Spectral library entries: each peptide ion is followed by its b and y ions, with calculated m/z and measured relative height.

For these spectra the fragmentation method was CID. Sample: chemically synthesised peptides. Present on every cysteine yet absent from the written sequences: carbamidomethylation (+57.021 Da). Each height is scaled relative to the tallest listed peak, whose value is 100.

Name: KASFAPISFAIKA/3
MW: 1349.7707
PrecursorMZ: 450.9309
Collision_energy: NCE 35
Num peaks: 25
201.639 1 y4++
218.150 11 y2
253.142 4 b5++
275.173 26 y5++
301.668 41 b6++
318.689 41 y6++
331.234 27 y3
358.211 20 b7++
402.271 100 y4
423.758 50 y8++
434.240 13 b4
475.261 20 b9++
505.277 56 b5
510.779 27 b10++
549.340 36 y5
567.321 60 b11++
602.330 20 b6
631.369 47 b12++
636.372 60 y6
715.414 33 b7
749.456 4 y7
802.446 11 b8
846.508 3 y8
1020.551 6 b10
1133.635 7 b11

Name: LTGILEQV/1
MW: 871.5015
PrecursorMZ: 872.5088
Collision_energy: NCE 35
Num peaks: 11
246.145 2 y2
272.160 3 b3
375.187 9 y3
385.245 14 b4
488.271 19 y4
498.329 18 b5
601.356 3 y5
627.371 66 b6
658.377 18 y6
755.430 100 b7
759.425 4 y7

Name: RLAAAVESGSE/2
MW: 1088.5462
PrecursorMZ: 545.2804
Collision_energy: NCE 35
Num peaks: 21
235.092 17 y2
270.192 2 b2
292.114 10 y3
341.230 9 b3
356.211 3 b7++
379.146 40 y4
399.727 3 b8++
412.267 12 b4
428.238 5 b9++
471.754 47 b10++
483.304 33 b5
508.189 69 y5
582.372 100 b6
607.257 23 y6
678.294 10 y7
711.415 79 b7
749.331 8 y8
798.447 32 b8
820.368 4 y9
855.468 38 b9
942.500 46 b10

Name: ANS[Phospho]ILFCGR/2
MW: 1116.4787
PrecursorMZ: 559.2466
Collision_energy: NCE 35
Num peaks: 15
175.119 6 y1
186.087 9 b2
232.140 11 y2
326.665 1 y5++
353.086 5 b3
392.171 40 y3
466.170 13 b4
466.707 2 y7++
523.728 6 y8++
539.240 100 y4
579.254 7 b5
652.324 99 y5
726.322 2 b6
765.408 12 y6
932.406 10 y7

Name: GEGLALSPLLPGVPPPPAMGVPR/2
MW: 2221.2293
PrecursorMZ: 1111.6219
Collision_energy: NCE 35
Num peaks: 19
628.330 3 b7
636.350 1 y13++
824.445 1 y8
838.467 6 b9
841.477 2 y17++
921.497 3 y9
933.537 13 y19++
951.551 26 b10
1018.550 100 y10
1117.619 1 y11
1174.640 2 y12
1204.694 51 b13
1271.693 73 y13
1301.746 1 b14
1384.777 5 y14
1594.914 16 y16
1681.946 4 y17
1794.982 1 b19
1951.072 2 b21

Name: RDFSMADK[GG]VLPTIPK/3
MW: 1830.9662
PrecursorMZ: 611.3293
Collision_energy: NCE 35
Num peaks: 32
244.166 32 y2
272.135 3 b2
278.179 1 y5++
354.660 1 b6++
357.250 3 y3
412.174 2 b7++
419.204 6 b3
458.297 4 y4
505.324 26 y8++
506.236 23 b4
533.243 20 b8++
555.350 100 y5
562.837 11 y9++
582.777 39 b9++
598.356 7 y10++
637.276 43 b5
639.319 36 b10++
663.876 2 y11++
668.434 71 y6
687.845 4 b11++
707.392 1 y12++
708.313 49 b6
738.369 12 b12++
767.503 45 y7
780.926 7 y13++
794.911 52 b13++
823.340 48 b7
843.438 3 b14++
1009.640 1 y8
1065.478 3 b8
1164.547 2 b9
1277.631 3 b10